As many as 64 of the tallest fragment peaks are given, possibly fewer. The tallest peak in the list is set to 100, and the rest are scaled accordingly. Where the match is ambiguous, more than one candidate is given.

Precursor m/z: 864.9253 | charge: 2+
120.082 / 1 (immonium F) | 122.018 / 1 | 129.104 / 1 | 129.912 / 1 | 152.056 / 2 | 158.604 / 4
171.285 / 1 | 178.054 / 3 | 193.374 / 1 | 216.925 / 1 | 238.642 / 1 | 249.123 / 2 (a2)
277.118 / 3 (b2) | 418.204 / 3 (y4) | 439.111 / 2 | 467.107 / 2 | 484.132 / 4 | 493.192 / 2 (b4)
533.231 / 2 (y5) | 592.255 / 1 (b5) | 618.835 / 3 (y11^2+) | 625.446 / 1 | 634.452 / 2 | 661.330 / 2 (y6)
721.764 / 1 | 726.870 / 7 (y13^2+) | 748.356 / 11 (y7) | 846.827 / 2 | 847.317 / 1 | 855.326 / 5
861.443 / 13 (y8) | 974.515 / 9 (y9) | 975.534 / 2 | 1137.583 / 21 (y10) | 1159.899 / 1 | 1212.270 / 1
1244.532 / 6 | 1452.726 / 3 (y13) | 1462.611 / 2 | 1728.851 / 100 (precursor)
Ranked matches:
#1 FESEVYILSKDEGGR (prob. 99%)
Calculated mass: 1727.8366 Da | Intensity explained: 78% | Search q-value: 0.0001 | Source protein: Elongation factor Tu (tufA, P0A6N3) | Location: 305-319 | Observed mass: 1727.836 Da

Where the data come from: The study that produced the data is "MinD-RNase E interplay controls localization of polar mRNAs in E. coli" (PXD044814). The sample was prepared from Escherichia coli. Sample conditions: strain: chi1488 (minicell-producing); material: minicells (cell poles); extract: anti-GFP pull-down of MS2-GFP-bound RNA, on-bead tryptic digest. Digestion was done with trypsin. Instrument used: Q Exactive Plus. Fragments with a clear isotope pattern were recalculated as singly charged ions.